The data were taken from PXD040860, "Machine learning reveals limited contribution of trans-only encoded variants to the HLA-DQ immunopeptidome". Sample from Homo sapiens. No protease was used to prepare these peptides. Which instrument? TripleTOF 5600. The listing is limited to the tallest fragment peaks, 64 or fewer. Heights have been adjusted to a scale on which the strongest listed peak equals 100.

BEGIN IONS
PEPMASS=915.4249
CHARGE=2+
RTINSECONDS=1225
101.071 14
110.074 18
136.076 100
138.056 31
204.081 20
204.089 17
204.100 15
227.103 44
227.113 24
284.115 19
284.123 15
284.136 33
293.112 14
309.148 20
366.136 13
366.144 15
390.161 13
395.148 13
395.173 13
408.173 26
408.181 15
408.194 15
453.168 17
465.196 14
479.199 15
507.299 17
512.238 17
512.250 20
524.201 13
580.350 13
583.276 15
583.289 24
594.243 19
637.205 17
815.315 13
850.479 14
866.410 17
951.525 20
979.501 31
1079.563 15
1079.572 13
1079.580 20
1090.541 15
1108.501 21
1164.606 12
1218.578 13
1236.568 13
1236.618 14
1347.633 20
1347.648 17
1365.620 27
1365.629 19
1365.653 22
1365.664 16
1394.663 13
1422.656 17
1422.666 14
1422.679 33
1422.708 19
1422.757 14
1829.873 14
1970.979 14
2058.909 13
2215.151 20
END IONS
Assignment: EEPRAPWIEQEGPEY
Certainty: near certain
Molecular formula: C82H116N20O28 | Monoisotopic mass: 1828.8268 Da | Error: +4.6 ppm | Bonds covered: 7 of 14 | From protein: HLA class I histocompatibility antigen, B alpha chain (HLA-B, P01889) | Position in protein: 69-83 | Organism: Homo sapiens
Assignments: {"101.07": "Imm-Q", "136.08": "Imm-Y", "284.12": "internal EGP", "293.11": "y2-H2O", "390.16": "y3-H2O", "408.17": "y3", "465.20": "y4", "512.25": "b4", "583.29": "b5", "594.24": "y5", "866.41": "b7", "979.50": "b8", "1090.54": "b9-H2O", "1218.58": "b10-H2O", "1236.62": "b10", "1347.63": "b11-H2O", "1365.65": "b11", "1422.67": "b12"}